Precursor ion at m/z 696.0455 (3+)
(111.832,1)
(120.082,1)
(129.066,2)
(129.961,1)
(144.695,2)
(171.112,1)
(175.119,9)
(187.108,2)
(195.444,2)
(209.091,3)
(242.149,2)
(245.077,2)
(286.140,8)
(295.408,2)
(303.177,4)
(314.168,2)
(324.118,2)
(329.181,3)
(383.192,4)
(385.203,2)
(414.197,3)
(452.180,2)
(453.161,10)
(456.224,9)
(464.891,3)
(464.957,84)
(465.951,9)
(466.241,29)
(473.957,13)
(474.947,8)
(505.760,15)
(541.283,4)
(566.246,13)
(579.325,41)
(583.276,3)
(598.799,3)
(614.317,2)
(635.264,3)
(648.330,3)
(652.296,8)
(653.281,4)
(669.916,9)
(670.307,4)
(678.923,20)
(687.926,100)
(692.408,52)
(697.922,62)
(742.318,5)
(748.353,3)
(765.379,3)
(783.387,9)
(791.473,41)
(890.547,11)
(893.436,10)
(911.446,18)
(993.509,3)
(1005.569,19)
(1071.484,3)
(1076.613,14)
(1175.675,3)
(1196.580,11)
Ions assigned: 175.12 y1, 303.18 y2, 466.24 y3, 579.33 y4, 692.41 y5, 791.47 y6, 890.55 y7, 1005.57 y8, 1076.61 y9, 1175.68 y10, 583.28 b5, 670.31 b6, 783.39 b7, 911.45 b8, 1196.58 b11, 209.09 b2-NH3, 324.12 b3-NH3, 452.18 b4-H2O, 453.16 b4-NH3, 566.25 b5-NH3, 652.30 b6-H2O, 653.28 b6-NH3, 765.38 b7-H2O, 893.44 b8-H2O, 171.11 int. VA, 242.15 int. LQ, 245.08 int. DE, 286.14 int. VAD, 314.17 int. DVV, 329.18 int. SLQ, 414.20 int. QVAD
Peptide call: QPDELSLQVADVVLIYQR
Reliability: high
Precursor error: +1.9 ppm | Share of listed intensity explained: 48% | Bonds covered: 13 of 17 | From protein: Rho guanine nucleotide exchange factor 26 (ARHGEF26, Q96DR7) | Residues: 804-821 | Organism: Homo sapiens | Measured neutral mass: 2085.115 Da | Order taken from the database: Q1-L5

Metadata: Species: Homo sapiens. For digestion, trypsin was used. How were the ions fragmented? By HCD.